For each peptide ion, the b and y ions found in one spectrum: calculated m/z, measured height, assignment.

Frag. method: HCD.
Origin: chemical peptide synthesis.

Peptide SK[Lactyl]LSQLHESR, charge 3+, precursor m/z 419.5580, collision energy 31
175.1190 14 y1
201.1234 15 b3(2+)
262.1510 27 y2
264.6299 17 y4(2+)
288.1554 53 b2
365.2107 1 b6(2+)
385.2012 14 y6(2+)
391.1936 32 y3
401.2395 13 b3
428.7172 90 y7(2+)
485.2592 100 y8(2+)
488.2715 1 b4
498.2614 1 b8(2+)
528.2525 60 y4
585.3173 10 y9(2+)
616.3301 1 b5
729.4141 1 b6
769.3951 14 y6
856.4272 20 y7
969.5112 2 y8

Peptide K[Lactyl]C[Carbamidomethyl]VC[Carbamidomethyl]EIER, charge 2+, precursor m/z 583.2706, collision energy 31
175.1190 100 y1
304.1616 56 y2
353.6631 5 y5(2+)
361.1540 3 b2
375.1515 2 b5(2+)
417.2456 52 y3
460.2224 3 b3
483.2126 15 y7(2+)
546.2882 41 y4
862.3798 2 b6

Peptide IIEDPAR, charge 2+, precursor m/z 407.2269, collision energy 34
175.1190 20 y1
227.1754 4 b2
246.1561 1 y2
343.2088 100 y3
350.6848 1 y6(2+)
356.2180 1 b3
458.2358 7 y4
587.2784 27 y5
700.3624 15 y6

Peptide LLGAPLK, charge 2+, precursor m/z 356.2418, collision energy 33
147.1128 34 y1
227.1754 6 b2
260.1969 21 y2
284.1969 3 b3
355.2340 1 b4
357.2496 100 y3
428.2867 8 y4
452.2867 2 b5
485.3082 43 y5
598.3923 22 y6

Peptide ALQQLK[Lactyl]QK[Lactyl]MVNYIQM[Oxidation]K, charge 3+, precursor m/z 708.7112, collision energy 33
147.1128 71 y1
185.1284 32 b2
294.1482 68 y2
313.1870 37 b3
422.2068 50 y3
441.2456 30 b4
535.2908 46 y4
541.8138 46 b8(2+)
554.3297 29 b5
607.3341 96 b9(2+)
621.8147 19 y9(2+)
698.3542 40 y5
754.4457 28 b6
812.3971 100 y6
882.5043 32 b7
911.4655 39 y7
989.5104 32 b15(2+)
1042.5060 39 y8
1082.6205 32 b8

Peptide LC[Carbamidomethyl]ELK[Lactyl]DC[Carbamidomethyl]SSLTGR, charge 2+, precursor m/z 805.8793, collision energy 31
175.1190 94 y1
232.1404 96 y2
274.1220 1 b2
333.1881 78 y3
446.2722 31 y4
533.3042 84 y5
620.3362 100 y6
749.3372 4 y12(2+)
780.3669 2 y7
991.4223 23 b7
1165.4863 3 b9
1436.6396 3 b12

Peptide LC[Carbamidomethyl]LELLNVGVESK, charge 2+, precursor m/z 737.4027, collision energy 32
147.1128 28 y1
234.1448 7 y2
274.1220 100 b2
363.1874 9 y3
387.2061 17 b3
462.2558 6 y4
516.2487 36 b4
519.2773 28 y5
618.3457 15 y6
629.3327 16 b5
680.8607 1 y12(2+)
732.3887 30 y7
845.4727 38 y8
958.5568 10 y9
1087.5994 26 y10
1200.6835 23 y11

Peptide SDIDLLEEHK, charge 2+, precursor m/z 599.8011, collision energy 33
147.1128 43 y1
203.0663 45 b2
284.1717 42 y2
316.1503 17 b3
413.2143 17 y3
431.1772 49 b4
442.2296 7 y7(2+)
498.7717 15 y8(2+)
542.2569 31 y4
544.2613 8 b5
655.3409 51 y5
768.4250 48 y6
883.4520 100 y7
996.5360 22 y8

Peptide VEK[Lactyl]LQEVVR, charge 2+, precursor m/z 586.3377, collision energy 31
175.1190 69 y1
229.1183 28 b2
274.1874 19 y2
315.6821 3 y5(2+)
372.2242 5 y6(2+)
373.2558 22 y3
429.2344 52 b3
472.2822 19 y7(2+)
502.2984 32 y4
536.8035 2 y8(2+)
630.3569 85 y5
670.3770 6 b5
743.4410 100 y6
799.4196 1 b6
898.4880 1 b7
943.5571 59 y7
1072.5997 13 y8

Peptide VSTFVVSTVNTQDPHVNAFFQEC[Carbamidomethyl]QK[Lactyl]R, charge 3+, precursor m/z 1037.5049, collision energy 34
175.1190 100 y1
187.1077 23 b2
288.1554 44 b3
375.2350 11 y2
435.2238 84 b4
503.2936 10 y3
534.2922 41 b5
633.3607 13 b6
821.4404 15 b8
1096.0029 65 y17(2+)
1732.8224 17 y13

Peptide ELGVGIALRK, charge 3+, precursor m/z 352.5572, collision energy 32
147.1128 18 y1
208.6526 1 y3(2+)
243.1339 5 b2
244.1712 20 y4(2+)
300.7132 7 y5(2+)
303.2139 3 y2
329.2239 62 y6(2+)
378.7581 21 y7(2+)
407.2689 69 y8(2+)
416.2980 11 y3
463.8109 5 y9(2+)
487.3351 100 y4
600.4191 6 y5
657.4406 60 y6

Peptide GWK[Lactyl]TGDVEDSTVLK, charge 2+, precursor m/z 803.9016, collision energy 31
147.1128 45 y1
244.1080 68 b2
260.1969 17 y2
359.2653 10 y3
444.2242 80 b3
460.3130 9 y4
531.7693 1 y10(2+)
545.2719 14 b4
547.3450 25 y5
662.3719 20 y6
674.3068 6 b12(2+)
682.3512 8 y12(2+)
791.4146 19 y7
816.3887 1 b7
890.4829 15 y8
1005.5099 15 y9
1062.5314 72 y10
1163.5790 100 y11
1347.6063 1 b12
1363.6951 27 y12